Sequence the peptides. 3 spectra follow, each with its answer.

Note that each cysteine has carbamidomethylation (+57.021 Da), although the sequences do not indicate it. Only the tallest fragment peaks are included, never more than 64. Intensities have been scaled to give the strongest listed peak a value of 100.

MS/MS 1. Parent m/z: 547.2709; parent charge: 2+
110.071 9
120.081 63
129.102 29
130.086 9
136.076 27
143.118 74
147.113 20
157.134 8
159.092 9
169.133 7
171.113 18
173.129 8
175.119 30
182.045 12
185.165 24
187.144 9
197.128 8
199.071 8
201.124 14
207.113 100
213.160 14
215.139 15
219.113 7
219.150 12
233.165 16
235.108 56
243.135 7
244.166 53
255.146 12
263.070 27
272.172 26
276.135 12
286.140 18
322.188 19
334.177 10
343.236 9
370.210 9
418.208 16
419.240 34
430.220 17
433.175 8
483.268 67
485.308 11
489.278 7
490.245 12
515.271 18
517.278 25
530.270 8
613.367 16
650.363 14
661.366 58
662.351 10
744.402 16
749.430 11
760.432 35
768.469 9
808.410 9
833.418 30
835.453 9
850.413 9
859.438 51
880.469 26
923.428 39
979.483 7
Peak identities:
* 175.119 = y1
* 272.172 = y2
* 419.240 = y3
* 661.366 = y5
* 808.410 = y6
* 923.428 = y7
* 171.113 = b2
* 286.140 = b3
* 433.175 = b4
* 255.146 = y2-NH3
* 530.270 = y4-H2O
* 744.402 = y6-CH4SO
* 143.118 = a2
* 515.271 = prec-CH4SO^2
* 120.081 = immonium F
Top candidate: GIDM[Oxidation]IEFPR - 0.99
Formula: C48H76N12O15S
Intensity explained: 31%
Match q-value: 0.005

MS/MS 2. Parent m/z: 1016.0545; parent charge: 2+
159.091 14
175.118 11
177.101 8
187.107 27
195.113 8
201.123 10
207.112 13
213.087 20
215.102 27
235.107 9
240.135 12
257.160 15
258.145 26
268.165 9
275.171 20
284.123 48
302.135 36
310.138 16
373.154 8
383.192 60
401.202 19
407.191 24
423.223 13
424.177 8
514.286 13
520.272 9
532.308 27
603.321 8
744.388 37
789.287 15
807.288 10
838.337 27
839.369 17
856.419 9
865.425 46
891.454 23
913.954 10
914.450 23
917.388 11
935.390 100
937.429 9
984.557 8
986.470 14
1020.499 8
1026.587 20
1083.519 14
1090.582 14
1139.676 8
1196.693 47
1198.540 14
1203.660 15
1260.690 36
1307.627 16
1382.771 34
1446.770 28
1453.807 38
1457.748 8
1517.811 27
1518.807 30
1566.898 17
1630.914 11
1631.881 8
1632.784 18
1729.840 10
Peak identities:
* 1090.582 = y9
* 1203.660 = y10
* 1260.690 = y11
* 1446.770 = y12
* 1517.811 = y13
* 1630.914 = y14
* 215.102 = b2
* 302.135 = b3
* 401.202 = b4
* 514.286 = b5
* 1026.587 = y9-CH4SO
* 1139.676 = y10-CH4SO
* 1196.693 = y11-CH4SO
* 1382.771 = y12-CH4SO
* 1453.807 = y13-CH4SO
* 1566.898 = y14-CH4SO
* 284.123 = b3-H2O
* 383.192 = b4-H2O
* 187.107 = a2
* 240.135 = GLS-H2O internal
* 258.145 = GLS internal
* 159.091 = immonium W
* 1518.807 = y13 13C
Top candidate: DVSVIAWGLSLERPTM[Oxidation]IK - 0.90
Formula: C91H151N23O27S
Intensity explained: 47%
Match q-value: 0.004

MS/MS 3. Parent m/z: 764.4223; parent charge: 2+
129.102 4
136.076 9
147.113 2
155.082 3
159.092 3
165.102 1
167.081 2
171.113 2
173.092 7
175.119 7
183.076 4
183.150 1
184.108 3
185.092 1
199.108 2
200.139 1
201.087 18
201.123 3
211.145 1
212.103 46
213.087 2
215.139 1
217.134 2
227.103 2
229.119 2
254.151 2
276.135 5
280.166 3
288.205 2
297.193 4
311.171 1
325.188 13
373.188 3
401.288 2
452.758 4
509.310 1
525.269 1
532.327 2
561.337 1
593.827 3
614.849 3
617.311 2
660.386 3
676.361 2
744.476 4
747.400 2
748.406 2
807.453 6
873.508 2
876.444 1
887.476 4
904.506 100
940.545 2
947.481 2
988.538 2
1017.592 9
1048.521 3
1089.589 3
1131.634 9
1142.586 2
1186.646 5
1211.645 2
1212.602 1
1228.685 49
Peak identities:
* 175.119 = y1
* 288.205 = y2
* 401.288 = y3
* 532.327 = y4
* 660.386 = y5
* 807.453 = y6
* 904.506 = y7
* 452.758 = y7^2
* 1017.592 = y8
* 1131.634 = y9
* 1228.685 = y10
* 614.849 = y10^2
* 201.087 = b2
* 887.476 = y7-NH3
* 183.076 = b2-H2O
* 173.092 = a2
* 171.113 = AV internal
* 183.150 = IP-CO internal
* 184.108 = PN-CO internal
* 211.145 = IP internal
* 212.103 = PN internal
* 276.135 = FQ internal
* 311.171 = VPN internal
* 325.188 = PNI internal
* 373.188 = PFQ internal
* 617.311 = PFQML internal
Top candidate: EAVPNIPFQMLLR - 0.99
Formula: C70H114N18O18S
Intensity explained: 78%
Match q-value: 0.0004

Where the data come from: Protease used: trypsin. The instrument was Orbitrap Fusion Lumos.